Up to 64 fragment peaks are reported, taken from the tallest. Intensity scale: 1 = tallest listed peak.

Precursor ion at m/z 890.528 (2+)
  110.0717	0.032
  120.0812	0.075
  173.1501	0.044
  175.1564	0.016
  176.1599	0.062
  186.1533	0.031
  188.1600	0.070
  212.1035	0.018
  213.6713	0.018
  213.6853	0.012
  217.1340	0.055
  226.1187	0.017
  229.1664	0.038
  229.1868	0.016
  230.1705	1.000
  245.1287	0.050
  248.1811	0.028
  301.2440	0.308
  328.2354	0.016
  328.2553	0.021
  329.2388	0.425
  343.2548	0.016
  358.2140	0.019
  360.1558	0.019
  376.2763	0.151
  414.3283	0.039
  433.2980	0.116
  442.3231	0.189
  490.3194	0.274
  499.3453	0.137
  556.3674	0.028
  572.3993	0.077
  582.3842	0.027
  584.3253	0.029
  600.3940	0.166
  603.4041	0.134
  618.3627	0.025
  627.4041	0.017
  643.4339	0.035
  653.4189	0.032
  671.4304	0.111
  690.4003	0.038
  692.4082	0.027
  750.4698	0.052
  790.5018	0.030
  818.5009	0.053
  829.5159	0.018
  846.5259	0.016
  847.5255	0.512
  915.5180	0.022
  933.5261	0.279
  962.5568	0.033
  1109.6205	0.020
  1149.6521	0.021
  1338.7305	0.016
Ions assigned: 230.1705 = whole tag, 847.5255 = y6, 329.2388 = b1, 301.2440 = a1, 933.5261 = b7, 490.3194 = y3, 442.3231 = b2, 600.3940 = b4, 376.2763 = y1, 499.3453 = b3, 603.4041 = y4, 433.2980 = y2, 671.4304 = b5, 572.3993 = a4, 120.0812 = imm(F), 217.1340 = int(PF-28), 818.5009 = b6, 750.4698 = y5, 245.1287 = int(PF), 414.3283 = a2, 643.4339 = a5, 962.5568 = y7, 653.4189 = b5-18, 790.5018 = a6, 582.3842 = b4-18, 915.5180 = b7-18, 1109.6205 = y8, 360.1558 = int(FDP), 358.2140 = int(PFL), 1338.7305 = y11
Top hit: (tmt)-VLGTAFDPFLGGK(tmt)
Reliability: firm, 99%
Other possibilities: n/a
Mods: a TMT 6/10/11-plex tag on the N-terminus and a TMT 6/10/11-plex tag on K13
Calculated monoisotopic mass: 1779.0337 Da
Bond coverage: 12 of 12
Order not shown by the fragments: none

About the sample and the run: Origin (species): Mus musculus. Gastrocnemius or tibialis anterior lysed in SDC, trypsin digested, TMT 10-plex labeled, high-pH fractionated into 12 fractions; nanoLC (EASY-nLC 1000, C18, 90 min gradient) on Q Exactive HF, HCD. Recorded for this sample: material: skeletal muscle. The proteins were cleaved with trypsin. The data come from Q Exactive HF.